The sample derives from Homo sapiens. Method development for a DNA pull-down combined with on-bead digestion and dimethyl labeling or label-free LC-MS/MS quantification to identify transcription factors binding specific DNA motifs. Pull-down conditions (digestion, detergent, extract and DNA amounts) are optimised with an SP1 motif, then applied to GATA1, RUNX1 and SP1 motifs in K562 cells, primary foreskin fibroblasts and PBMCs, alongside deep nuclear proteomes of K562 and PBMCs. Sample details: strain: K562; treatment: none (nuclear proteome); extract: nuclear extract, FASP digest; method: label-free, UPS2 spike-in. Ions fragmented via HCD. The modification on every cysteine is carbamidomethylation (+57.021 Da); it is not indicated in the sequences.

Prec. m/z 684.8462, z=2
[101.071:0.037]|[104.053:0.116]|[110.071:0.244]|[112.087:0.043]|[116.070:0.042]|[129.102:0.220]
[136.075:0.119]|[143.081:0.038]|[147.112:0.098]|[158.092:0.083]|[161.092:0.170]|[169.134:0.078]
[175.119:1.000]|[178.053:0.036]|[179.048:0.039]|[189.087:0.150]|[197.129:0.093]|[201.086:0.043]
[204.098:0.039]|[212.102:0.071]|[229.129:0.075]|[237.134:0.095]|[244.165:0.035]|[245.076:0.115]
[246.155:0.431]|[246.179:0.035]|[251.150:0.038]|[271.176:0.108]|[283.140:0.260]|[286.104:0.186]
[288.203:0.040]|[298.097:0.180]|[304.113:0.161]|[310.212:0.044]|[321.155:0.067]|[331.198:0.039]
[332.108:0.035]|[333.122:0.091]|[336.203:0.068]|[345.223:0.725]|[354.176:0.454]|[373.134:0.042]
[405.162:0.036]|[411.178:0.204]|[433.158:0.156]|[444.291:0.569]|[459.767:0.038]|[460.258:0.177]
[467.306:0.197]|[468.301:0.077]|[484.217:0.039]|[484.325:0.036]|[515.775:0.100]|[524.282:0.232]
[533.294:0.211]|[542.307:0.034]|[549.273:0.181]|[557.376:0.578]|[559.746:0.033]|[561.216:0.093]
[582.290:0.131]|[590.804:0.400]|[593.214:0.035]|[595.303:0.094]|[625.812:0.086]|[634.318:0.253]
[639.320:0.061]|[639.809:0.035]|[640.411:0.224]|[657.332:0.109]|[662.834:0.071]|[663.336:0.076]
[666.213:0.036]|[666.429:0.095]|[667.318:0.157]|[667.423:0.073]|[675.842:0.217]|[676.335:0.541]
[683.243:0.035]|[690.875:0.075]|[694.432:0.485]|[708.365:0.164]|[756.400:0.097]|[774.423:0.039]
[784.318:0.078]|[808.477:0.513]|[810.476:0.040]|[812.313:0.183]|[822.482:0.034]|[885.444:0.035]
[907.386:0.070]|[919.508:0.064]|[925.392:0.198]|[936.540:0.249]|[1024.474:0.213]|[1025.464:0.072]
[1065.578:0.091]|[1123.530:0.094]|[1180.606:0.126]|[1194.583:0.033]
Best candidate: TSDEQNHLVVAR, confident
Monoisotopic mass: 1367.6793 Da; Mass error: -1.1 ppm; Share of listed intensity explained: 65%; Cleavages seen: 11 of 11; Protein: Histone-binding protein RBBP7 (RBBP7, Q16576); Protein positions: 71-82; Measured neutral mass: 1367.678 Da; Residues whose order the peaks leave open: none
Fragment ions: 175.119: y1 | 345.223: y3 | 557.376: y5 | 444.291: y4 | 676.335: precursor-NH3^2+ | 808.477: y7 | 694.432: y6 | 246.155: y2 | 590.804: y10^2+ | 634.318: y11^2+ | 936.540: y8 | 110.071: immonium H | 524.282: y9-H2O^2+ | 675.842: precursor-H2O^2+ | 1024.474: b9 | 533.294: y9^2+ | 925.392: b8 | 286.104: b3-H2O | 812.313: b7 | 460.258: y8-NH3^2+ | 161.092: a2 | 304.113: b3 | 433.158: b4 | 189.087: b2 | 582.290: y10-NH3^2+ | 1180.606: y10 | 245.076: internal DE | 1123.530: b10 | 561.216: b5 | 1065.578: y9 | 625.812: y11-NH3^2+ | 158.092: y1-NH3 | 784.318: a7 | 229.129: y2-NH3 | 907.386: b8-H2O | 919.508: y8-NH3 | 112.087: immonium R-NH3 | 373.134: internal DEQ | 251.150: internal HL | 101.071: immonium Q | 405.162: a4 | 332.108: internal SDE | 1194.583: b11